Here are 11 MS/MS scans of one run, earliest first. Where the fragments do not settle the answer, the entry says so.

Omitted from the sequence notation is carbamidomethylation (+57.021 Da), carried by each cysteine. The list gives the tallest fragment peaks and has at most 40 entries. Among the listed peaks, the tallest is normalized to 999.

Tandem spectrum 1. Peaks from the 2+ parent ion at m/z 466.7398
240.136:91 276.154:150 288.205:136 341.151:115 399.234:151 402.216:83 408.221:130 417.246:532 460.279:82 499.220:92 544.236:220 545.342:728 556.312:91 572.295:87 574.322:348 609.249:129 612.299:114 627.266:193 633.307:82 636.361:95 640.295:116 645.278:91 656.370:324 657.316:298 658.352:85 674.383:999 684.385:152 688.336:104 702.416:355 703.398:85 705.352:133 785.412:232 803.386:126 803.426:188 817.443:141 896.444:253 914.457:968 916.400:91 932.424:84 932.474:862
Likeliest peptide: DDKNAIEK (0.95)
Mods: none
Calculated mass: 931.4611 Da
Error: +4.3 ppm
Cleavages seen: 6 of 7
Matched peaks: 276.154: y2 | 341.151: b3-H2O | 460.279: y4 | 544.236: b5 | 556.312: y5-H2O | 574.322: y5 | 640.295: b6-NH3 | 657.316: b6 | 702.416: y6 | 817.443: y7 | 932.474: parent
Looks chimeric with: EEEKEIR (2+), giving 288.205: y2 | 417.246: y3 | 545.342: y4 | 674.383: y5 | 803.426: y6

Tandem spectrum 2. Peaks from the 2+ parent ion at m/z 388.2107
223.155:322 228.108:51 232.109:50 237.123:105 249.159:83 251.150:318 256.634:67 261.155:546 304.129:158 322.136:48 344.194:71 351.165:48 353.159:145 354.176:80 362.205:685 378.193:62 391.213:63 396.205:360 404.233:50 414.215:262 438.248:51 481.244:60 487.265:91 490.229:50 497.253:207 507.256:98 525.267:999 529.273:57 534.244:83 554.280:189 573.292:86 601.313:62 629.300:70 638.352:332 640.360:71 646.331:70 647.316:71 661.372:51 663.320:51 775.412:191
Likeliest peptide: HIYTGGK (0.90)
Mods: none
Calculated mass: 774.4024 Da
Error: +5.7 ppm
Cleavages seen: 5 of 6
Matched peaks: 223.155: a2 | 251.150: b2 | 261.155: y3 | 344.194: y4-H2O | 362.205: y4 | 396.205: b3-H2O | 414.215: b3 | 497.253: b4-H2O | 507.256: y5-H2O | 525.267: y5 | 554.280: b5-H2O | 601.313: a6 | 629.300: b6 | 638.352: y6 | 775.412: parent

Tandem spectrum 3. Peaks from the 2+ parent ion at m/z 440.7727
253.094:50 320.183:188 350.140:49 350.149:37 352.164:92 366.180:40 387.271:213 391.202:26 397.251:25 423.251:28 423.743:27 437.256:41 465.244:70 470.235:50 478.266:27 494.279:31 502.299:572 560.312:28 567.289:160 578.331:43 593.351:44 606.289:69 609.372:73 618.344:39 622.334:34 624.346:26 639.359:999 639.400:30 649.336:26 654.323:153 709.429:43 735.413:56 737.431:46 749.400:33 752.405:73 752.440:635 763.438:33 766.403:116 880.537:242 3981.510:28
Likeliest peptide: KLHDVIR (0.95)
Mods: none
Calculated mass: 879.5290 Da
Error: +2.1 ppm
Cleavages seen: 4 of 6
Matched peaks: 253.094: internal HD | 320.183: y5^2+ | 352.164: internal HDV | 366.180: internal LHD | 387.271: y3 | 465.244: internal LHDV | 502.299: y4 | 622.334: y5-NH3 | 639.359: y5 | 735.413: y6-NH3 | 752.440: y6 | 880.537: parent

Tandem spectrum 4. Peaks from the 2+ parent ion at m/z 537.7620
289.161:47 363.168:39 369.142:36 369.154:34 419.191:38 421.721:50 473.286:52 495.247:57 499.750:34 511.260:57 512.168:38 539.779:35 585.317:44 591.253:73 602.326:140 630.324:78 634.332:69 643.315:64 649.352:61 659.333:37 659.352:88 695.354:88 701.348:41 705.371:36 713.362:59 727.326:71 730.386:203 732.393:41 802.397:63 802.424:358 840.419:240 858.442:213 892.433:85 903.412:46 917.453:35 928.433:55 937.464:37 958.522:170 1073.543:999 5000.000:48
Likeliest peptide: SEQQELANR (0.95)
Mods: none
Calculated mass: 1073.5102 Da
Error: -0.7 ppm
Cleavages seen: 5 of 8
Matched peaks: 289.161: y2 | 473.286: y4 | 602.326: y5 | 713.362: y6-NH3 | 730.386: y6 | 858.442: y7

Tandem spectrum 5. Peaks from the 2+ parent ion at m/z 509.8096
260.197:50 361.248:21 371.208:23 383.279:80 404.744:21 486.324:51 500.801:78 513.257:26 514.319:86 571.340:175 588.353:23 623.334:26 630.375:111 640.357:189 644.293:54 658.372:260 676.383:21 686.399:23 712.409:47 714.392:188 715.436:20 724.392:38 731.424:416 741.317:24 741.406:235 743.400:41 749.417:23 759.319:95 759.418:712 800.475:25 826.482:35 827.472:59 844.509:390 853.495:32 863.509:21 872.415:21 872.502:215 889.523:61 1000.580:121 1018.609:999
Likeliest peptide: RILMGSTIK (0.95)
Mods: none
Calculated mass: 1017.6005 Da
Error: +4.1 ppm
Cleavages seen: 7 of 8
Matched peaks: 260.197: y2 | 361.248: y3 | 371.208: b7-H2O^2+ | 383.279: b3 | 486.324: a4 | 500.801: parent-H2O^2+ | 514.319: b4 | 571.340: b5 | 630.375: a6 | 640.357: b6-H2O | 658.372: b6 | 731.424: y7-H2O | 741.406: b7-H2O | 749.417: y7 | 759.418: b7 | 844.509: y8-H2O | 872.502: b8 | 1018.609: parent

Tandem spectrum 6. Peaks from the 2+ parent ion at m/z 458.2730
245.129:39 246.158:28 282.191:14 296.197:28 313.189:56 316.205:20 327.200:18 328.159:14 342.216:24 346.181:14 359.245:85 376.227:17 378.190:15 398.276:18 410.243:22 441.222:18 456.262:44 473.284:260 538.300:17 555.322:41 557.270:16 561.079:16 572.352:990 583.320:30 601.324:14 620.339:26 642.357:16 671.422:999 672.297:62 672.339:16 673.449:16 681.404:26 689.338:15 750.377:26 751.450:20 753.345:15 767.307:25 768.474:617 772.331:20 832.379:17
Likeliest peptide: FPVVNIAR (0.98)
Mods: none
Calculated mass: 914.5338 Da
Error: -2.6 ppm
Cleavages seen: 6 of 7
Matched peaks: 245.129: b2 | 246.158: y2 | 296.197: internal PVV | 313.189: internal VVN | 316.205: a3 | 342.216: y3-NH3 | 359.245: y3 | 376.227: y7-NH3^2+ | 410.243: internal PVVN | 456.262: y4-NH3 | 473.284: y4 | 555.322: y5-NH3 | 572.352: y5 | 671.422: y6 | 751.450: y7-NH3 | 768.474: y7

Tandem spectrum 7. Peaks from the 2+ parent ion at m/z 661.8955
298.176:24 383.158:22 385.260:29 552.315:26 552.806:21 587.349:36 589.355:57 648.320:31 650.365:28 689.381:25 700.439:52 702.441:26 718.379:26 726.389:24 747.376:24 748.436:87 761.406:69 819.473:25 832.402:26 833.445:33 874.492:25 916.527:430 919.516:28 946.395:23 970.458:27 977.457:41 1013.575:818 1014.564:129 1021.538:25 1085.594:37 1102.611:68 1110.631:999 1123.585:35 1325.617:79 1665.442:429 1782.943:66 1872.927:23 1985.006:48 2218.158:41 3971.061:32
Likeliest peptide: VLPPPASYIPIR (0.95)
Mods: none
Calculated mass: 1321.7758 Da
Error: +0.5 ppm
Cleavages seen: 6 of 11
Matched peaks: 385.260: y3 | 748.436: y6 | 819.473: y7 | 916.527: y8 | 1013.575: y9 | 1110.631: y10

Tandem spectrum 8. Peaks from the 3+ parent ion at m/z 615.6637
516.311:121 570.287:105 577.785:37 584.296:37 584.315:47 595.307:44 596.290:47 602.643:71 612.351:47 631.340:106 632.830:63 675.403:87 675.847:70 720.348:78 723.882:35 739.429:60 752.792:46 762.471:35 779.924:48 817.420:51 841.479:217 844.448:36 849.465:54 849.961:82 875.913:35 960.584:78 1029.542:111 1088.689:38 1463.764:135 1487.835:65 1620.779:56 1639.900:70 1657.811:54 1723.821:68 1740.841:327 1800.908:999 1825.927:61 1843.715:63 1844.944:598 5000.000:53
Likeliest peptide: FGYEPYKETMLILIK (0.75)
Matched peaks: 739.429: y12^2+ | 849.465: y14^2+ | 849.961: b14^2+ | 960.584: y8 | 1088.689: y9

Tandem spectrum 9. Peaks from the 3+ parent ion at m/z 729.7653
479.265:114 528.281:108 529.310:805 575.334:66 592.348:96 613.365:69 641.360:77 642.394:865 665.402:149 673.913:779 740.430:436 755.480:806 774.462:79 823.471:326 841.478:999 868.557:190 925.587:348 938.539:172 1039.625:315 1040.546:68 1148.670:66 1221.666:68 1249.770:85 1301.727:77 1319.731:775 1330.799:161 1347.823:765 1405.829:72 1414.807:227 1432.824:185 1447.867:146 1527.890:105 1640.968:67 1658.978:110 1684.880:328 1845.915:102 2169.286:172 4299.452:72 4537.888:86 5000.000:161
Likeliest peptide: NKGKTIILIDGDAPPPLIPSK (0.60)
Matched peaks: 529.310: b5 | 642.394: b6 | 755.480: b7 | 868.557: b8 | 1301.727: y13-H2O | 1319.731: y13 | 1414.807: y14-H2O | 1432.824: y14 | 1527.890: y15-H2O | 1640.968: y16-H2O | 1658.978: y16

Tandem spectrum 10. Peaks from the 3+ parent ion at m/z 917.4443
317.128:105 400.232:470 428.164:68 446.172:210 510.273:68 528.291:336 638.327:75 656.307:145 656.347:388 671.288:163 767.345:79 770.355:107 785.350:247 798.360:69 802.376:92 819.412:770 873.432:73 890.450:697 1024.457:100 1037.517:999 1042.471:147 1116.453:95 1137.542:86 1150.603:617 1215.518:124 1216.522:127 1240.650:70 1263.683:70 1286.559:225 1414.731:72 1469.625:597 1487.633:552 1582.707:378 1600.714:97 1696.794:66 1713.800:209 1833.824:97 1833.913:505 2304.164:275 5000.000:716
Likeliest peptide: unassigned

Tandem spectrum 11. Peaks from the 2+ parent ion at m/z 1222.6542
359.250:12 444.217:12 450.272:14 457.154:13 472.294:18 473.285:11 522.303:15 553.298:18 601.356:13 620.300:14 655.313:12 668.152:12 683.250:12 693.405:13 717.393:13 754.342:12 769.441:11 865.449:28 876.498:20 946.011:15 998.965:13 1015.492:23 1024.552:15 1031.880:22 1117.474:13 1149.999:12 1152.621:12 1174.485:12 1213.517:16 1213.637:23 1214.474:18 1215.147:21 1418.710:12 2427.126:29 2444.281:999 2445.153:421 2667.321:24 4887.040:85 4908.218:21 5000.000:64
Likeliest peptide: LPNDLSMLENTNILYLQPLSR (0.60)
Matched peaks: 472.294: y4 | 553.298: b5 | 754.342: b7-NH3 | 876.498: y7 | 1213.637: parent-H2O^2+ | 2444.281: parent

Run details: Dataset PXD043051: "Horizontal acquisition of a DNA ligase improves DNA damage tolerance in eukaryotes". The specimen is from Adineta vaga. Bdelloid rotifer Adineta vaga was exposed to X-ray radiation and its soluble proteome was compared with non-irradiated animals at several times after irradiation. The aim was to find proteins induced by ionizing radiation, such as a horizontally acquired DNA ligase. Sample conditions: material: whole animal soluble protein extract. Enzyme used for proteolysis: trypsin. Spectra were acquired on timsTOF Pro.